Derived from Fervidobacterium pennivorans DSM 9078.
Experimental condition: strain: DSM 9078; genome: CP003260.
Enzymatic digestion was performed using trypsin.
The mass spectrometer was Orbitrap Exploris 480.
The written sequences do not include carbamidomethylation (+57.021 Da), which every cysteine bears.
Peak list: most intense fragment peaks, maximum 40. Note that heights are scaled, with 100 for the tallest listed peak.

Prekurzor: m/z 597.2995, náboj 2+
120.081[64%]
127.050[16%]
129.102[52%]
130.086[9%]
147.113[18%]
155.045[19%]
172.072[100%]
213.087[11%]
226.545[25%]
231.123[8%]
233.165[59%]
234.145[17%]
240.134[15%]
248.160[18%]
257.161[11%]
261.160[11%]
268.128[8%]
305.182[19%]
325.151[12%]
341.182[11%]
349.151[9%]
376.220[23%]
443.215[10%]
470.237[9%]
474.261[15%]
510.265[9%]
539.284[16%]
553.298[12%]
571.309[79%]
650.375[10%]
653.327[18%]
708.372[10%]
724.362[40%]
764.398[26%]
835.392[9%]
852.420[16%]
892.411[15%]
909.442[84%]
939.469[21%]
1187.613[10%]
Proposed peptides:
1. GNIGQANYAASK | 99%
Modified residues: none
Chemical formula: C50H80N16O18
Calculated mass: 1192.5836 Da
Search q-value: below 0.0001
Source protein: Ketoreductase domain-containing protein (Ferpe_0886, H9UBV5)
Residues: 140-151
Protein's organism: Fervidobacterium pennivorans
Peptide ends: one end was not made by the enzyme
Order taken from the database: G1-N2
Peak identities:
y1-18	129.10
y1-17	130.09
y1	147.11
b2-17	155.05
b2	172.07
y2	234.15
a3	257.16
b3-17	268.13
y3	305.18
b4-17	325.15
internal ANY	349.15
y4	376.22
b5	470.24
y5	539.28
y6	653.33
y7	724.36
y8-17	835.39
y8	852.42
y9-17	892.41
y9	909.44